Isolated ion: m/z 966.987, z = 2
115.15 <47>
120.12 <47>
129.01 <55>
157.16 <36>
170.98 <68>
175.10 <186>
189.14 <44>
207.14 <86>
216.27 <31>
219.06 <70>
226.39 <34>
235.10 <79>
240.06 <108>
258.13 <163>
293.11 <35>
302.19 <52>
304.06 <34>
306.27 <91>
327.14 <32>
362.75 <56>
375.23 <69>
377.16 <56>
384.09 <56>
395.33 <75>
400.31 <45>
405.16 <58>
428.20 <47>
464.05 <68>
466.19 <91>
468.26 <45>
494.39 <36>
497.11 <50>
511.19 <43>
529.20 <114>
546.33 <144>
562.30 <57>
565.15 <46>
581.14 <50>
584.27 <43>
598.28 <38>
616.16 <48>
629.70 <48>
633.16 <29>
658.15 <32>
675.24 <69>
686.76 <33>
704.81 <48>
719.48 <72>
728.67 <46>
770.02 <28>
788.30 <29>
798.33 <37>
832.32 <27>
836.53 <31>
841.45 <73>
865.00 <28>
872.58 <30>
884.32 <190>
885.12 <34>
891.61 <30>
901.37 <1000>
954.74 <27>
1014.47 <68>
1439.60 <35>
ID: TSSFAASGPLIPEENKER [99%]
Theoretical neutral mass: 1931.9589 Da
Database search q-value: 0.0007
Precursor neutral mass: 1931.959 Da
Assignments:
175.10	y1
304.06	y2
546.33	y4
675.24	y5
901.37	y7
189.14	b2
565.15	b6
157.16	y1-H2O
529.20	y4-NH3
884.32	y7-NH3
170.98	b2-H2O
258.13	b3-H2O
405.16	b4-H2O
788.30	b9-H2O
466.19	a5
120.12	imm F

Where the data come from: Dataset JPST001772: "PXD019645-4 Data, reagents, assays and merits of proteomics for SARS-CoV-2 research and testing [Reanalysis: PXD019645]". Digestion protease: trypsin. Run on Orbitrap Fusion Lumos. Fragment tolerance: 0.5 m/z.